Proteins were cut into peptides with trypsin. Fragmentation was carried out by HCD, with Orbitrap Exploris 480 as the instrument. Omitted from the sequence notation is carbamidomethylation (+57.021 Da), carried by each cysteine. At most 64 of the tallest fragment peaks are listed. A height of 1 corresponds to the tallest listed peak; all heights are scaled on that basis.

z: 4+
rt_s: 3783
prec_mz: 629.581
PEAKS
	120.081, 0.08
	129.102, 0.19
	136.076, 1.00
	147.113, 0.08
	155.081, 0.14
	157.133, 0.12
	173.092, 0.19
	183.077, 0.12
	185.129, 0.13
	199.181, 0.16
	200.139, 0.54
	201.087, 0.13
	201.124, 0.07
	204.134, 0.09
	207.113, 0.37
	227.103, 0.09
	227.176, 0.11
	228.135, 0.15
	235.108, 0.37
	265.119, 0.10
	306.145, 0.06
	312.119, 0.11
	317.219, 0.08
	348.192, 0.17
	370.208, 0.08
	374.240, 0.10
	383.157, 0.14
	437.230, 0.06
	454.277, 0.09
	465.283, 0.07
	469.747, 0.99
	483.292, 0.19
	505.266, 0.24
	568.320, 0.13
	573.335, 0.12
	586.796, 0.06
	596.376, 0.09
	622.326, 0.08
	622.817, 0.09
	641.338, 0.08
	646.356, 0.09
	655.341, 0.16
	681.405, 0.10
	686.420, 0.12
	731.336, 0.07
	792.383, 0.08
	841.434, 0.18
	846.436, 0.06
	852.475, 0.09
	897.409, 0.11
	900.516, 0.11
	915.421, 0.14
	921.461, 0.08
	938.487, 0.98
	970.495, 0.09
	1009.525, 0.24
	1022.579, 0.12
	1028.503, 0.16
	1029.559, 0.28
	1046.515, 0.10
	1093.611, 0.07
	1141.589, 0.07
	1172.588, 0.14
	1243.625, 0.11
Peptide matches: {"EAEAYKGPSIIIAYAPCINHGLK": "confident"}
Modified residues: only the fixed ones
Chemical formula: C114H179N29O33S
Calculated mass: 2514.2941 Da
Bond coverage: 12 of 22
Measured neutral mass: 2514.295 Da
Peak annotations: immonium Y at 136.08, y8(2+) at 469.75, y8 at 938.49, int IN-CO at 200.14, int AY-CO at 207.11, int AY at 235.11, y9(2+) at 505.27, y9 at 1009.53, a2 at 173.09, y1-H2O at 129.10, y7 at 841.43, int IAY at 348.19, b10-H2O at 1028.50, int II-CO at 199.18, int IN at 228.14, int GP at 155.08, y10 at 1172.59, b4-H2O at 383.16, b9-H2O at 915.42, int IA at 185.13, y5 at 568.32, b2 at 201.09, b2-H2O at 183.08, int IA-CO at 157.13, int II at 227.18, y11 at 1243.63, b3-H2O at 312.12, y6 at 681.41, b10 at 1046.52, y4 at 454.28, y8-NH3 at 921.46, y3 at 317.22, int KGPS at 370.21, y1 at 147.11, b7-H2O at 731.34, int SI at 201.12, b11-H2O at 1141.59, y10(2+) at 586.80, int AYA at 306.15